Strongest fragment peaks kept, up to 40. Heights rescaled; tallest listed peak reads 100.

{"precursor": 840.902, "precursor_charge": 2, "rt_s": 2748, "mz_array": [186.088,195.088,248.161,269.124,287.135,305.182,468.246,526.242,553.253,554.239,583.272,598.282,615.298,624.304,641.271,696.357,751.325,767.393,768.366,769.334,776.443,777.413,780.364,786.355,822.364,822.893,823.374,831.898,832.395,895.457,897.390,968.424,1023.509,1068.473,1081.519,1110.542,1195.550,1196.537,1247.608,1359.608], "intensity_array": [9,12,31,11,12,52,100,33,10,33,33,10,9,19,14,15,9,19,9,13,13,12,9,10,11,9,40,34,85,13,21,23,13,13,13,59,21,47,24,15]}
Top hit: QGTFHSQQALDYGTK (prob. 0.99)
Elemental formula: C73H109N21O25
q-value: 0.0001
Protein: Succinate--CoA ligase [ADP/GDP-forming] subunit alpha, mitochondrial (101739881, A0A8R2HNR7)
Position in protein: 52-66
Organism: Bombyx mori
Assignments: {"b2": 186.088, "y2": 248.161, "b3-H2O": 269.124, "b3": 287.135, "y3": 305.182, "y4": 468.246, "b5-H2O": 553.253, "b5-NH3": 554.239, "y5": 583.272, "b11-H2O²⁺": 598.282, "y11-H2O²⁺": 615.298, "y11²⁺": 624.304, "b6-NH3": 641.271, "y6": 696.357, "y7": 767.393, "y14-NH3²⁺": 768.366, "b7-NH3": 769.334, "b7": 786.355, "prec-H2O²⁺": 831.898, "prec-NH3²⁺": 832.395, "y8": 895.457, "b8-NH3": 897.390, "b9-NH3": 968.424, "y9": 1023.509, "y10": 1110.542, "b11-H2O": 1195.550, "b11-NH3": 1196.537, "y11": 1247.608, "b12-NH3": 1359.608}

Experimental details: Origin (species): Bombyx mori. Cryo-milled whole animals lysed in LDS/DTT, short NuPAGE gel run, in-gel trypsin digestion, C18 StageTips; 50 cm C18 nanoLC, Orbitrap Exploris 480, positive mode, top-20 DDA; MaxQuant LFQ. Experimental condition: material: whole animal; time: egg, freshly laid (white); stage: egg. The digestion used trypsin. Fragmentation: HCD; instrument: Orbitrap Exploris 480.